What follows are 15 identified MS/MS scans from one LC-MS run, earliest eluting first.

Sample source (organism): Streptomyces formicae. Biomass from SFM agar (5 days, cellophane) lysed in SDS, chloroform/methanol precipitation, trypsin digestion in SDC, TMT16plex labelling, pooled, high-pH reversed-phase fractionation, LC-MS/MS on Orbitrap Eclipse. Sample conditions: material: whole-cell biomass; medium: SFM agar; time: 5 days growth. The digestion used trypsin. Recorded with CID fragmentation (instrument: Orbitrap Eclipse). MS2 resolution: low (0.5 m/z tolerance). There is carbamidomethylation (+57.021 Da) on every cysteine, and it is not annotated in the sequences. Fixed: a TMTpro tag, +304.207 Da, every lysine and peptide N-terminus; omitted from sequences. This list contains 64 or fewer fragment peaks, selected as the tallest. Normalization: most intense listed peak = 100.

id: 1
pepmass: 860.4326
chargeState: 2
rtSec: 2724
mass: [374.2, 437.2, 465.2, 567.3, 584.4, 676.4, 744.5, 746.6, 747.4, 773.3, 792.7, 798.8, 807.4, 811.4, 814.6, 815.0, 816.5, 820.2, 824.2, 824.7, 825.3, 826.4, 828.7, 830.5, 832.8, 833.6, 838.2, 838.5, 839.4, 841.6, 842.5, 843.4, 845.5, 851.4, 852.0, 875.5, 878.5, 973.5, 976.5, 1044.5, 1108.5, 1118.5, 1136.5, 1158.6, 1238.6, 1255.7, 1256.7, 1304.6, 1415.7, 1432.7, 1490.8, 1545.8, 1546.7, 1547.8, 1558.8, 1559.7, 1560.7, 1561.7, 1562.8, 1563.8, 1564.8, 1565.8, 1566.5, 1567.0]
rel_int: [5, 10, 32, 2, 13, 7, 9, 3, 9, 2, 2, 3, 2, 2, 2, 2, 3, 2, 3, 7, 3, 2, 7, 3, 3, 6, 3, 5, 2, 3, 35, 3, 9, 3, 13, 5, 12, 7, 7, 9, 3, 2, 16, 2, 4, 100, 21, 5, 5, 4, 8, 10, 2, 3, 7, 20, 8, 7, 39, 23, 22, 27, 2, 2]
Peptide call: CPNAQTCPAQLR - 0.99
Calculated mass: 1718.8517 Da; Cleavages seen: 10 of 11
Peaks accounted for: y(11) (1255.7), b(1) (465.2), y(11)+i (1256.7), b(7) (1136.5), y(5) (584.4), a(1) (437.2), b(11) (1545.8), y(7) (845.5), y(9) (1044.5), y(6) (744.5), b(4) (747.4), b(6) (976.5), b(3) (676.4), y(8) (973.5), b(10)-NH3 (1415.7), b(5) (875.5), b(9) (1304.6), y(11)-NH3 (1238.6), b(10) (1432.7), parent-H2O^2 (851.4), y(10) (1158.6), b(7)-H2O (1118.5), y(5)-NH3 (567.3), b(11)+i (1546.7)

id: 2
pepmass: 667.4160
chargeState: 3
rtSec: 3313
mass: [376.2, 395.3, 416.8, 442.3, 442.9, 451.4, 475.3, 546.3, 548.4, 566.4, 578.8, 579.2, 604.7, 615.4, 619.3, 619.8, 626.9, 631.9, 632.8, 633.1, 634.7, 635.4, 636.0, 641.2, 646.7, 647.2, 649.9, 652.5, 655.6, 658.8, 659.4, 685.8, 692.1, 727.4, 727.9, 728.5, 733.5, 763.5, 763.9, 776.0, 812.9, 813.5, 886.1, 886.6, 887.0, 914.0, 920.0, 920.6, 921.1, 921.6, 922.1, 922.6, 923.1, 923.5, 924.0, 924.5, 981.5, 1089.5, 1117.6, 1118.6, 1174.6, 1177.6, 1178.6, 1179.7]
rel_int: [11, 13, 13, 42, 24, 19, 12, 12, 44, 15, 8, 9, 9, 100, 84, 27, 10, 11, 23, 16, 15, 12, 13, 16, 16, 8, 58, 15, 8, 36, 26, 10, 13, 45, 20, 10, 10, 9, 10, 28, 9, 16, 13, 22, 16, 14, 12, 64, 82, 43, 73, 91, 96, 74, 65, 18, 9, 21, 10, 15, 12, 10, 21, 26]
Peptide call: AVAGQISADKK - 0.90
Calculated mass: 1999.2248 Da; Cleavages seen: 7 of 10
Peaks accounted for: y(2)^2 (442.3), y(8)^2 (727.9), y(1) (451.4), y(10)^2 (813.5), b(3) (546.3), b(2) (475.3), y(6)^2 (635.4), b(1) (376.2), y(9)^2 (763.9), b(9) (1117.6), y(5)^2 (579.2)

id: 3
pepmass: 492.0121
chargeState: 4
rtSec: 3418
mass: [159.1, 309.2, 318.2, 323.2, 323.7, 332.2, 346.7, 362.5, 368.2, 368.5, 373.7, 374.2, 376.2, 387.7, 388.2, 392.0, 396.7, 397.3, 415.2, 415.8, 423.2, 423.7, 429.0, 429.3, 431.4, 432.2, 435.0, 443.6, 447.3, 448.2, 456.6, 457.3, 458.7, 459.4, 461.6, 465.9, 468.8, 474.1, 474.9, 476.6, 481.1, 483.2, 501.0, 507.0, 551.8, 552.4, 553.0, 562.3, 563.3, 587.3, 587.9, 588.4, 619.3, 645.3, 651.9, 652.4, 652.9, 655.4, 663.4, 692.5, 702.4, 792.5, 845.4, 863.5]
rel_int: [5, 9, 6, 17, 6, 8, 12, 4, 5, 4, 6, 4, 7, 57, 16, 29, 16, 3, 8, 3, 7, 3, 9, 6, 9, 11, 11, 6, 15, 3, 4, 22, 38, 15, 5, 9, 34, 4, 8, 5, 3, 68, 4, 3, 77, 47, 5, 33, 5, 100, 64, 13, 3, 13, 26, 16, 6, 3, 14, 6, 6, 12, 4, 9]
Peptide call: AADTEAWSHPHVALR - 0.99
Calculated mass: 1964.0189 Da; Cleavages seen: 9 of 14
Peaks accounted for: y(10)^2 (587.3), y(9)^2 (551.8), y(8)^2 (458.7), y(12)^3 (468.8), b(3) (562.3), y(10)^3 (392.0), y(11)^2 (651.9), b(5)^2 (396.7), b(2) (447.3), b(4) (663.4), b(4)-H2O (645.3), b(5) (792.5), y(11)^3 (435.0), b(6)^2 (432.2), b(6) (863.5), y(7)^2 (415.2), b(4)^2 (332.2), b(1) (376.2), y(12)^2 (702.4), y(6) (692.5), b(2)-H2O (429.3), imm W (159.1), b(3)+i (563.3), b(2)+i (448.2)

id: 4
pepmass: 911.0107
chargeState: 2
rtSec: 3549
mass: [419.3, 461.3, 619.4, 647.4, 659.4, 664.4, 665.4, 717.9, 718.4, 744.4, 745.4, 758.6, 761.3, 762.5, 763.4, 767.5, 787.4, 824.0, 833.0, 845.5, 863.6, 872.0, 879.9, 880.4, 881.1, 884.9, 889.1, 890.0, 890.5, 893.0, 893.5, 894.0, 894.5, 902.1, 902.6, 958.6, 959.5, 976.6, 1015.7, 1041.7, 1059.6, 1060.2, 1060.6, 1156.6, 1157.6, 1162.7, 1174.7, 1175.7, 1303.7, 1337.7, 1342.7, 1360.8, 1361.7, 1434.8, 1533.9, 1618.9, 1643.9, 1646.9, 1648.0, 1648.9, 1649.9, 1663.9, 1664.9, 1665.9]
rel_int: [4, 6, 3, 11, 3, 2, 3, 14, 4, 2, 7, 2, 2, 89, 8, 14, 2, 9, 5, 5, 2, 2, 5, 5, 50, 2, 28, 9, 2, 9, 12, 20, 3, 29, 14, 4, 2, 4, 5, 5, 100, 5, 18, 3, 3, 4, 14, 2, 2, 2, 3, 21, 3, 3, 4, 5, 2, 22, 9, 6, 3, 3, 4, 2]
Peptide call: RGEDTISVTGNVLR - 0.99
Calculated mass: 1820.0077 Da; Cleavages seen: 10 of 13
Peaks accounted for: y(10) (1059.6), b(4) (762.5), parent-H2O^2 (902.1), b(13) (1646.9), y(13) (1360.8), b(11)^2 (717.9), y(11) (1174.7), b(12)^2 (767.5), b(3) (647.4), b(13)^2 (824.0), b(13)+i (1648.0), b(4)+i (763.4), b(4)-NH3 (745.4), b(1) (461.3), a(13) (1618.9), y(10)-H2O (1041.7), b(8) (1162.7), b(12) (1533.9), b(6) (976.6), y(6) (659.4), y(13)+i (1361.7), a(3) (619.4), y(11)-NH3 (1157.6), b(11) (1434.8), y(13)-H2O (1342.7), y(11)-H2O (1156.6), b(4)-H2O (744.4), y(11)+i (1175.7), y(7) (758.6), b(5) (863.6)

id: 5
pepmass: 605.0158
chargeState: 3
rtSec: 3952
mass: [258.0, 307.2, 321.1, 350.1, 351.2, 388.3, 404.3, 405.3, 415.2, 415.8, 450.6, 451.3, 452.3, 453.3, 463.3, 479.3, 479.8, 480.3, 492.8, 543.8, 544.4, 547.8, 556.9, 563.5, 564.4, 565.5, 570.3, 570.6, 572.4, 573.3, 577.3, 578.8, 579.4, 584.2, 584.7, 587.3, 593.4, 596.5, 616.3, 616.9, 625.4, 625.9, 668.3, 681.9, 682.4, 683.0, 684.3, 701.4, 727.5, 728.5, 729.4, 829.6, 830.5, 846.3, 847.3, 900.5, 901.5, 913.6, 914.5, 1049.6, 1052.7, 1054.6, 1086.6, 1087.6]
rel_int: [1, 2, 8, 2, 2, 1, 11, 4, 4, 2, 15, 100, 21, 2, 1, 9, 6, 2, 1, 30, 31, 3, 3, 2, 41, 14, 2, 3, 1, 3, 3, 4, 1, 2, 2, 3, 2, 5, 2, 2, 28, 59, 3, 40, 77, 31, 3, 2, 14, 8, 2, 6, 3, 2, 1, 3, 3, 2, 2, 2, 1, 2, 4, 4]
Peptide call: VPAEQAGEYIK - 0.99
Calculated mass: 1812.0278 Da; Cleavages seen: 8 of 10
Peaks accounted for: y(1) (451.3), y(2) (564.4), b(10)^2 (681.9), a(3) (544.4), b(8)^2 (543.8), b(9)^2 (625.4), y(1)+i (452.3), b(6)^2 (450.6), y(3) (727.5), y(2)+i (565.5), b(1) (404.3), b(7)^2 (479.3), y(3)+i (728.5), b(5) (829.6), b(5)^2 (415.2), b(1)+i (405.3), b(8) (1086.6), b(5)+i (830.5), b(6) (900.5), y(7)^2 (556.9), y(5) (913.6)

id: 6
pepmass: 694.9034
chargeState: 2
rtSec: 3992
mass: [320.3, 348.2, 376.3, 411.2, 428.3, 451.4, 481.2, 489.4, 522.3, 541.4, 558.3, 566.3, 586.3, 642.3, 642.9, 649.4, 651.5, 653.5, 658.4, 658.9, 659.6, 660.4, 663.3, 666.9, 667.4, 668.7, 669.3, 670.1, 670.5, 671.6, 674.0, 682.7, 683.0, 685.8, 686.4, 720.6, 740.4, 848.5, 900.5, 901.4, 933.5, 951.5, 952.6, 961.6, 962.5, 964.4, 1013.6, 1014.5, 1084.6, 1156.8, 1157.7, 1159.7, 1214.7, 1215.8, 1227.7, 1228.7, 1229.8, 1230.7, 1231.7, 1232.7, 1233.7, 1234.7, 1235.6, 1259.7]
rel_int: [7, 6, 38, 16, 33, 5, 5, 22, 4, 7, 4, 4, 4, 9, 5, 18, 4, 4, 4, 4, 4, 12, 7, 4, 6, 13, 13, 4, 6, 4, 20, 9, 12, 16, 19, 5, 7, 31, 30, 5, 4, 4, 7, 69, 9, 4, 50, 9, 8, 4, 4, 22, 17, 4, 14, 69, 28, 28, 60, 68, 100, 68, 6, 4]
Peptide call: AICAQLPGVR - 0.99
Calculated mass: 1387.7930 Da; Cleavages seen: 7 of 9
Peaks accounted for: b(6) (961.6), y(9) (1013.6), b(1) (376.3), y(4) (428.3), b(5) (848.5), y(8) (900.5), b(2) (489.4), b(3) (649.4), b(9) (1214.7), parent-H2O^2 (685.8), y(4)-NH3 (411.2), y(6) (669.3), b(6)+i (962.5), y(9)+i (1014.5), y(7) (740.4), y(5) (541.4), a(1) (348.2), y(8)+i (901.4), b(4) (720.6), y(6)-H2O (651.5), a(6) (933.5), b(9)+i (1215.8)

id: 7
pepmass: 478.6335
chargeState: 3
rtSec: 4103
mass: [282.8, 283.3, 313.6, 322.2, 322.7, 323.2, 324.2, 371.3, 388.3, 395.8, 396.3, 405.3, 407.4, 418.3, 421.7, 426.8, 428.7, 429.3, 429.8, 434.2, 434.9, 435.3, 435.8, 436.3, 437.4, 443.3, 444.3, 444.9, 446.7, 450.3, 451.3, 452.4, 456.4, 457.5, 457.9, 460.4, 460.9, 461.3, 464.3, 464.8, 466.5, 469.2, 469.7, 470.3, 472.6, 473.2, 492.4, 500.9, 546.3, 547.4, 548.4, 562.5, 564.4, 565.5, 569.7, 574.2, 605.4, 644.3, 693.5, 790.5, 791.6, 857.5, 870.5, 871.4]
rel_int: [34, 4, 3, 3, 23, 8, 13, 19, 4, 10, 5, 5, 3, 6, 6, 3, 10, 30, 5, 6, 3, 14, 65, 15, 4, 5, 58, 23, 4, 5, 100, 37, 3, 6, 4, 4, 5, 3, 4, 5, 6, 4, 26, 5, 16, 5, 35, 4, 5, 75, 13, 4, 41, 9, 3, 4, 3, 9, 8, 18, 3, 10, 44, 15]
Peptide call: ELPPEIK - 0.99
Calculated mass: 1432.8787 Da; Cleavages seen: 6 of 6
Peaks accounted for: y(1) (451.3), b(2) (547.4), b(5)^2 (435.8), y(5)^2 (444.3), b(5) (870.5), y(2) (564.4), y(1)+i (452.4), b(6)^2 (492.4), y(2)^2 (282.8), b(3)^2 (322.7), b(4)^2 (371.3), y(4) (790.5), parent-H2O^3 (472.6), b(5)+i (871.4), b(2)+i (548.4), y(4)^2 (395.8), b(3) (644.3), y(2)+i (565.5), y(3) (693.5), b(1) (434.2), y(6)^2 (500.9), y(4)+i (791.6)

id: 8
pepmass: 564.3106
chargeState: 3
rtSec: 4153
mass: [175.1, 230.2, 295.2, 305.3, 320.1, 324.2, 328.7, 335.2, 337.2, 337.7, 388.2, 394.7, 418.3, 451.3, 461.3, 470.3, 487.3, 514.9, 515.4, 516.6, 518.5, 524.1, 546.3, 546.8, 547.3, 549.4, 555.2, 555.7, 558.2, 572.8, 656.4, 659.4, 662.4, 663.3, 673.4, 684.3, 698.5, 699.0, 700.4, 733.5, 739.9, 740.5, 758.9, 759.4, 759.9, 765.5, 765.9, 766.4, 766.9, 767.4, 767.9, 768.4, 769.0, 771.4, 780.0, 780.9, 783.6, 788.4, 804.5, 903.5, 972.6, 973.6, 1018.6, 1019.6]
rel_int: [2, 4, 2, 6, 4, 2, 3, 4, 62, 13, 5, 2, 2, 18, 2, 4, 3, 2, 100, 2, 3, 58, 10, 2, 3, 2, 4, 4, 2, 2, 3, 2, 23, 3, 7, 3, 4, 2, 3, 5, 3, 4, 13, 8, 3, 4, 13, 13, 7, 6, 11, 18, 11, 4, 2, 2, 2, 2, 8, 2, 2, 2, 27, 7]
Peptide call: IEDAAVDWGVRR - 0.99
Calculated mass: 1689.9123 Da; Cleavages seen: 9 of 11
Peaks accounted for: y(9)^2 (515.4), y(5)^2 (337.2), b(7) (1018.6), b(3) (662.4), b(11)^2 (758.9), b(5) (804.5), b(7)+i (1019.6), y(5) (673.4), b(4) (733.5), y(6)-NH3 (771.4), y(4)-NH3 (470.3), y(4) (487.3), b(3)+i (663.3), y(5)-NH3 (656.4), y(1) (175.1), b(6) (903.5), y(10)^2 (572.8), b(1) (418.3), y(6) (788.4)

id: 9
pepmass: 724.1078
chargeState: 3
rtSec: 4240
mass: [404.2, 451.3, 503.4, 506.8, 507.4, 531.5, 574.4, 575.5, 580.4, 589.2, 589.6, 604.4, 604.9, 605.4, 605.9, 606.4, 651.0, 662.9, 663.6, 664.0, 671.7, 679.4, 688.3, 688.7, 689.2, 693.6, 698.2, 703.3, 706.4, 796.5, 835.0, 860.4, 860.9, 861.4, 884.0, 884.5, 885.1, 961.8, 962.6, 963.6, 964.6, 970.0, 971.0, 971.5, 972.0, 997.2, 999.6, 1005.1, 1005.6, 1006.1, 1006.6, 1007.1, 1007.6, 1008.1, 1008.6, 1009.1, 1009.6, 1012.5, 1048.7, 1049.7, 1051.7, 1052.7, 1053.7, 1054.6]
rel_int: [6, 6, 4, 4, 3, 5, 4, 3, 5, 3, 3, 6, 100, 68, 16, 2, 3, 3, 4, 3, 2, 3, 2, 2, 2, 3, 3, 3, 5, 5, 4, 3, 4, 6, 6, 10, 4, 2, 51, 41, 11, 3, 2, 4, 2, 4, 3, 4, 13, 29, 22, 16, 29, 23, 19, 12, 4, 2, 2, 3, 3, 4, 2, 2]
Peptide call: VVALCDPVKEK - 0.99
Calculated mass: 2169.3013 Da; Cleavages seen: 6 of 10
Peaks accounted for: y(5)^2 (604.9), b(6) (962.6), y(1) (451.3), b(1) (404.2), y(2) (580.4), b(3) (574.4), b(2) (503.4)

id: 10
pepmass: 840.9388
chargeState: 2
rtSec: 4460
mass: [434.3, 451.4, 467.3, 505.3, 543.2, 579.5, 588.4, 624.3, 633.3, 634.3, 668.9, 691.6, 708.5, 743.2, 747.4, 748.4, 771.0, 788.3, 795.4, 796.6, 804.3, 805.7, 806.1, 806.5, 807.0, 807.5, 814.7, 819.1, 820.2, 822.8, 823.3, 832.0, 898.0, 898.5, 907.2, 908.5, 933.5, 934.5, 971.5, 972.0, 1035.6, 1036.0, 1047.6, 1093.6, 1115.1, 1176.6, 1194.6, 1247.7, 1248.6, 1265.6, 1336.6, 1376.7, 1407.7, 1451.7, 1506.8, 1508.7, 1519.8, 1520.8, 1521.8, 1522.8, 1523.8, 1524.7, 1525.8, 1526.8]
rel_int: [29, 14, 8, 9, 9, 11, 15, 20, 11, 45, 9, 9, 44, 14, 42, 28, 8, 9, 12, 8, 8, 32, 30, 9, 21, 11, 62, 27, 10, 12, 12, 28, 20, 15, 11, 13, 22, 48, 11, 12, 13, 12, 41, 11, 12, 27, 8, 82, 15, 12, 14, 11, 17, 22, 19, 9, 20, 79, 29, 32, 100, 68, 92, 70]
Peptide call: EAELWCTAAAVR - 0.99
Calculated mass: 1679.8626 Da; Cleavages seen: 11 of 11
Peaks accounted for: y(11) (1247.7), y(8) (934.5), b(3) (634.3), b(4) (747.4), y(9) (1047.6), b(1) (434.3), y(7) (748.4), parent-H2O^2 (832.0), y(10) or b(7)-H2O (1176.6), b(5) (933.5), y(11)^2 (624.3), b(11) (1506.8), b(10) (1407.7), y(11)+i (1248.6), y(6) (588.4), b(9) (1336.6), b(8) (1265.6), b(6) (1093.6), b(2) (505.3), b(7) (1194.6)

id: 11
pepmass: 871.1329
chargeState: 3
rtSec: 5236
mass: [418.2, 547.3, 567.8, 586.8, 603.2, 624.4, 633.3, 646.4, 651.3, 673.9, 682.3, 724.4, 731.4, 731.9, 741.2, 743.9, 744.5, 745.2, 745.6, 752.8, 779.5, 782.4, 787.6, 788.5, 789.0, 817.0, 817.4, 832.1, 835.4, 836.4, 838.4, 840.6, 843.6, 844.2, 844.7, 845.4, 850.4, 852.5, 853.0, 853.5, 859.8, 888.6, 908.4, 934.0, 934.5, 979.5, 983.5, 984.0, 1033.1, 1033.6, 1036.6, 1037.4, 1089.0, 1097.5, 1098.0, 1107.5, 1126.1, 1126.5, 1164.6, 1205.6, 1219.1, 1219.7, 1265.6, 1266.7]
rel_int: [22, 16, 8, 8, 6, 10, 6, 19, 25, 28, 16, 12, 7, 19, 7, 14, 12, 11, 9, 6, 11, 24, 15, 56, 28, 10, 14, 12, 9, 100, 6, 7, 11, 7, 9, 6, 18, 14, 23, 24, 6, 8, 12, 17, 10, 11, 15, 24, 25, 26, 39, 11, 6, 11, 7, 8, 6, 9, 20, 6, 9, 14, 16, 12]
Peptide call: ALNIATSGTGGVTGAGAYVVEGWR - 0.99
Calculated mass: 2610.3727 Da; Cleavages seen: 14 of 23
Peaks accounted for: b(15)^2 (788.5), y(9) (1036.6), b(12)^2 or y(13)-H2O^2 (673.9), b(20)^2 (1033.1), b(19)^2 (984.0), y(3) (418.2), y(11) (1164.6), y(5) (646.4), b(18)^2 (934.0), y(12) (1265.6), y(4) (547.3), b(5) (787.6), b(17)^2 (852.5), b(16)^2 (817.4), b(14)-H2O^2 (743.9), y(7) (908.4), b(13)^2 (724.4), y(12)+i (1266.7), y(8) (979.5), b(15)-H2O^2 (779.5), b(17)-H2O^2 (843.6), y(9)+i (1037.4), y(12)-H2O^2 or b(11)^2 (624.4), b(23)^2 (1219.1), y(10) (1107.5), b(6) (888.6), b(14)^2 (752.8), b(22)^2 (1126.1), y(12)^2 (633.3)

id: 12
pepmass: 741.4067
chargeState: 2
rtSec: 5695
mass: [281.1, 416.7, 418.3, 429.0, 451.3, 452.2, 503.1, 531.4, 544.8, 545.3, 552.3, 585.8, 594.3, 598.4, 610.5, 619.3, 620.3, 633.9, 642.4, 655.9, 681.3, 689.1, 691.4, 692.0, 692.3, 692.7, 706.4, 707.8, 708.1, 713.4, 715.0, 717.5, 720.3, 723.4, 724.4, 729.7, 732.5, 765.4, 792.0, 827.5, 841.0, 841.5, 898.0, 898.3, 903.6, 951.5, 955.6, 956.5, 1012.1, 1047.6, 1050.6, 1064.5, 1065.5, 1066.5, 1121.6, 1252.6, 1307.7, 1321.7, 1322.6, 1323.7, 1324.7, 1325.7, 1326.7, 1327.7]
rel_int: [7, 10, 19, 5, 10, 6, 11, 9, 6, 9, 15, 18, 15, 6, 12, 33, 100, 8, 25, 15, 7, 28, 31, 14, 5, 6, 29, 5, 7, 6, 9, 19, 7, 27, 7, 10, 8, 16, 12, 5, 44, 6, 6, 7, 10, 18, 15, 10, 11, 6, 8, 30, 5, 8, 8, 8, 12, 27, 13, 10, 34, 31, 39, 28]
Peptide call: LLGEWFAGER - 0.90
Calculated mass: 1480.7999 Da; Cleavages seen: 7 of 9
Peaks accounted for: y(9) (1064.5), b(4) (717.5), b(1) (418.3), y(8) (951.5), y(6) (765.4), b(9) (1307.7), b(5) (903.6), b(2) (531.4), parent-H2O^2 (732.5), b(7) (1121.6), b(6) (1050.6), y(9)-NH3 (1047.6), y(9)+i (1065.5)

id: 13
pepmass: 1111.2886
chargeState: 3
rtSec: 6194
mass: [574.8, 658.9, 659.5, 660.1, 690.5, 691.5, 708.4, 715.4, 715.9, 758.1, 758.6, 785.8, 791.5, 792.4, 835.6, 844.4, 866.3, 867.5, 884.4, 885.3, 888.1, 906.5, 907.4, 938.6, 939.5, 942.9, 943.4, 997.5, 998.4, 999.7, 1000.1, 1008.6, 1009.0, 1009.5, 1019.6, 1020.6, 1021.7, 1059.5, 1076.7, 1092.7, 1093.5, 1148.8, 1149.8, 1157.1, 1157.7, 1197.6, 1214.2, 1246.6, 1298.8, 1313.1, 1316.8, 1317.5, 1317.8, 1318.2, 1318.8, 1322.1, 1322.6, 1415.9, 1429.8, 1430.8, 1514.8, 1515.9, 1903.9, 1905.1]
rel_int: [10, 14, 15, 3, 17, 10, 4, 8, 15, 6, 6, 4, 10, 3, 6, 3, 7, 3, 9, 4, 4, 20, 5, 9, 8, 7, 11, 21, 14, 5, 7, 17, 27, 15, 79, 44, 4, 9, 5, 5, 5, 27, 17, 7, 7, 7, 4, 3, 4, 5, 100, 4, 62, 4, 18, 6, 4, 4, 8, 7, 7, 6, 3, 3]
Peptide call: TVCGLALPEGLVDGSELPAPIFTPAAK - 0.90
Calculated mass: 3330.8394 Da; Cleavages seen: 10 of 26
Peaks accounted for: y(10) (1316.8), b(7) (1019.6), b(7)+i (1020.6), b(17)^2 (1009.0), y(8) (1148.8), b(6) (906.5), y(4) (690.5), y(8)+i (1149.8), y(10)^2 (658.9), y(4)+i (691.5), y(8)^2 (574.8), y(5) (791.5), y(6) (938.6), y(11)^2 (715.4), y(11) (1429.8), y(20)^2 (1157.1), y(11)+i (1430.8), b(12) (1514.8), b(21)^2 (1197.6), b(12)+i (1515.9), b(19)^2 (1092.7), b(6)+i (907.4), b(11) (1415.9), y(10)-H2O (1298.8), y(5)+i (792.4)

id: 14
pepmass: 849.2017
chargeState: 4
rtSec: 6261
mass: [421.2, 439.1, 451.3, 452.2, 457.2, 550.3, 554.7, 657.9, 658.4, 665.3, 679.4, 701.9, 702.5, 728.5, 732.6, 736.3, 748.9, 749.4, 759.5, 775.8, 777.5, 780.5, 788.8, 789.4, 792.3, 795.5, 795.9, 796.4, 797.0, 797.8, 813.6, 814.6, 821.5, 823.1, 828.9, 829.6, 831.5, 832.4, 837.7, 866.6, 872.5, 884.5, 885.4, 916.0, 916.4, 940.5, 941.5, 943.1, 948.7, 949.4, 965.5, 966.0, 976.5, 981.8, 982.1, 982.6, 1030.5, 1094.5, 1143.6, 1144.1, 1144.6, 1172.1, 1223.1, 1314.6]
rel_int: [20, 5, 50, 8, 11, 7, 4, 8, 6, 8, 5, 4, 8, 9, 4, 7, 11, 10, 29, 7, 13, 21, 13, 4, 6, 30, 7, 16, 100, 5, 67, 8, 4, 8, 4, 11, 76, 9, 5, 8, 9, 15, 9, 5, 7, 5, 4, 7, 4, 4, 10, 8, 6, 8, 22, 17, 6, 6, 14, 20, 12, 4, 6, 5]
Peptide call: LDSYTPLGYSLCGVVEQVGTGIDDVK - 0.90
Calculated mass: 3392.7671 Da; Cleavages seen: 12 of 25
Peaks accounted for: y(13)^2 (831.5), y(1) (451.3), y(4) (780.5), b(18)^2 (1144.1), b(5) (884.5), b(15)^2 (965.5), b(5)+i (885.4), y(13)-H2O^2 (823.1), b(13)^2 (866.6), y(1)+i (452.2), y(3) (665.3), y(2) (550.3), y(15)^2 (940.5), b(14)^2 (916.0), b(9) (1314.6), b(19)^2 (1172.1)

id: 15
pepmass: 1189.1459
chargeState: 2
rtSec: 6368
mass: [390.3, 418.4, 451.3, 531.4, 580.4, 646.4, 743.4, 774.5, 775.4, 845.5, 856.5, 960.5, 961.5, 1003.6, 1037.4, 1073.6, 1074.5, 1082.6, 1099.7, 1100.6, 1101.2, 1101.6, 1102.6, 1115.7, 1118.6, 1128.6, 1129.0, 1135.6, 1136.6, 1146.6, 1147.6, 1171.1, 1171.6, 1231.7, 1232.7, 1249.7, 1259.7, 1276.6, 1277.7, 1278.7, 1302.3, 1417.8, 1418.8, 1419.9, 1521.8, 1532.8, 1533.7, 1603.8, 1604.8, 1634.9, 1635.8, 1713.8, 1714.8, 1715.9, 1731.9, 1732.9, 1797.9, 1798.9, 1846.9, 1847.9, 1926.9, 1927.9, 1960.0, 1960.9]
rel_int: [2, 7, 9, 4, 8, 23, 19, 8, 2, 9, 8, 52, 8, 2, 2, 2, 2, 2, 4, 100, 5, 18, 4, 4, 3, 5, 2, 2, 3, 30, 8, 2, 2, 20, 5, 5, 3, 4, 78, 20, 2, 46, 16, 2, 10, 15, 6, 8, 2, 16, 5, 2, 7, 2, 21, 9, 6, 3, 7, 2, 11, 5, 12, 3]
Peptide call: ILDQADWMPFLYEK - 0.99
Calculated mass: 2376.2685 Da; Cleavages seen: 13 of 13
Peaks accounted for: y(6) (1100.6), b(8) (1277.7), b(6) (960.5), y(8) (1417.8), b(7) (1146.6), b(3) (646.4), y(11) (1731.9), y(7) (1231.7), b(8)+i (1278.7), y(3) (743.4), b(11) (1634.9), y(8)+i (1418.8), y(9) (1532.8), y(13) (1960.0), b(13) (1926.9), b(10) (1521.8), b(5) (845.5), y(1) (451.3), y(11)+i (1732.9), y(10) (1603.8), b(7)+i (1147.6), y(2) (580.4), b(6)+i (961.5), b(4) (774.5), y(4) (856.5), y(12) (1846.9), b(1) (418.4), y(11)-NH3 (1714.8), b(12) (1797.9), y(9)+i (1533.7), a(8) (1249.7), b(11)+i (1635.8), b(7)-H2O (1128.6), b(13)+i (1927.9), y(7)+i (1232.7), b(2) (531.4), y(13)+i (1960.9), b(8)-H2O (1259.7), b(12)+i (1798.9), a(7) (1118.6), y(12)+i (1847.9), b(4)+i (775.4), y(10)+i (1604.8), y(5) (1003.6), y(11)-H2O (1713.8), a(1) (390.3), y(11)-NH3+i (1715.9), y(6)-H2O (1082.6)